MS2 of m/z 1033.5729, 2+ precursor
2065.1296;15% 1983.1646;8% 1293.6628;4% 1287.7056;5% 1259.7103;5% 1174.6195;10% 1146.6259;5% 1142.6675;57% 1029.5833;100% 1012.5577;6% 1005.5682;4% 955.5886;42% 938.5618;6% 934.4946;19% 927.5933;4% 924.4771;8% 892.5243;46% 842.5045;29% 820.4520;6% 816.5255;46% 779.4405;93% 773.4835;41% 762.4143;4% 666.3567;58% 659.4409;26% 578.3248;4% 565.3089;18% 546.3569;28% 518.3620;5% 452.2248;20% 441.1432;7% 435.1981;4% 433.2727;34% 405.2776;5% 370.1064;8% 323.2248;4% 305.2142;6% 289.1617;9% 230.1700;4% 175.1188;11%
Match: (tmtpro)-QLLNC(triox)LHIITLYNR 90%
Modified residues: a TMTpro tag on the N-terminus and trioxidation on C5
Formula: C85[13C]7H153N23[15N]2O26S
Precursor error: -0.1 ppm
Matched intensity: 75%
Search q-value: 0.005
Observed mass: 2065.131 Da
Residues the ladder does not order: none
Peaks accounted for:
175.1188  y1
289.1617  y2
305.2142  cleaved tag
405.2776  a1
433.2727  b1
435.1981  y3-NH3
452.2248  y3
518.3620  a2
546.3569  b2
565.3089  y4
659.4409  b3
666.3567  y5
762.4143  y6-NH3
773.4835  b4
779.4405  y6
892.5243  y7
924.4771  b5
1012.5577  y8-NH3
1029.5833  y8
1142.6675  y9
1146.6259  a7
1174.6195  b7
1259.7103  a8
1287.7056  b8
1293.6628  y10

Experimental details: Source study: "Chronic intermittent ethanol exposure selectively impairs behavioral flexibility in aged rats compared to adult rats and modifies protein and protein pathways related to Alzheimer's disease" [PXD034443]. The analysed material came from Rattus norvegicus. Sample details: material: hippocampus; time: aged (70 weeks old at start); tmt mix: ethanol gavage and water gavage rats; fraction: 16. Protein cleavage by trypsin. The measurements were made on Q Exactive HF.